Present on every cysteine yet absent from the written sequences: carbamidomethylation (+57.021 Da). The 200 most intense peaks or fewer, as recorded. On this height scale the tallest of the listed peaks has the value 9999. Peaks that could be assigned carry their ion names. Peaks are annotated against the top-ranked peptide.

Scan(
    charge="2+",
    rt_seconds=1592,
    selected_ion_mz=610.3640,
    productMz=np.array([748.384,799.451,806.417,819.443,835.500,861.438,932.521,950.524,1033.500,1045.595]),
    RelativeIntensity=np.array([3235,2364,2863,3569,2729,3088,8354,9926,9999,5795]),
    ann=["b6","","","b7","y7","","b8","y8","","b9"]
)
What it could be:
- LRDYSIAIIR (almost certain)
Modifications: none | Precursor error: +4.1 ppm | Matched intensity: 65% | Observed mass: 1218.713 Da

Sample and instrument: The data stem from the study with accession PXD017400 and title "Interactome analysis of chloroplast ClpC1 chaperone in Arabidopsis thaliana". The specimen is from Arabidopsis thaliana. Sample conditions: material: rosette leaf, StrepTactin affinity eluate. The digest was prepared with trypsin. The instrument in this experiment was Q Exactive.